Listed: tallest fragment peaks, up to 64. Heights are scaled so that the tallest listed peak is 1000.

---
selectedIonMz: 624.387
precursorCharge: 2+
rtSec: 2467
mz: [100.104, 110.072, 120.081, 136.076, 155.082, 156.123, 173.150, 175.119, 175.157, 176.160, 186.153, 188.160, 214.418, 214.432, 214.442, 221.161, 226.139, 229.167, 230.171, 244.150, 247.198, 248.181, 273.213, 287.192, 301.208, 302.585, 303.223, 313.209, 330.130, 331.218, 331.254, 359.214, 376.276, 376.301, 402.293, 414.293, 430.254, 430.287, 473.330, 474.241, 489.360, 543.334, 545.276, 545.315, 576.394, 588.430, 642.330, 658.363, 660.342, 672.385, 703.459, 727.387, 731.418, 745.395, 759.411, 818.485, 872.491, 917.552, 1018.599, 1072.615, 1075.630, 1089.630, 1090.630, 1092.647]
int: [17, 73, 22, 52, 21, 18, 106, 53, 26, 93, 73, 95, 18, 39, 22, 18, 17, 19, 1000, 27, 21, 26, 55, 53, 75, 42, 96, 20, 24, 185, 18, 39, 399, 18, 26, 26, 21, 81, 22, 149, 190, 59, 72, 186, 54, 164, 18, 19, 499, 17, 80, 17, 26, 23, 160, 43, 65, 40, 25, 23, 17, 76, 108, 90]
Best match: (tmt)-TVDDVIK(tmt)
P(correct): 0.99
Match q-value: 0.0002; Taxon: Mus musculus; Measured neutral mass: 1246.759 Da
Explained peaks: y1 = 376.276, y2 = 489.360, y3 = 588.430, y4 = 703.459, y5 = 818.485, y6 = 917.552, b1 = 331.218, b2 = 430.287, b3 = 545.315, b4 = 660.342, b5 = 759.411, b6 = 872.491, b4-H2O = 642.330, a1 = 303.223, a2 = 402.293, a5 = 731.418, VDD internal = 330.130, whole tag = 230.171

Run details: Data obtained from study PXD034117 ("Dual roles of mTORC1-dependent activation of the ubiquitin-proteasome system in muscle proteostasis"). The biological material was derived from Mus musculus. The peptides come from proteins digested with trypsin. Measured on Q Exactive HF.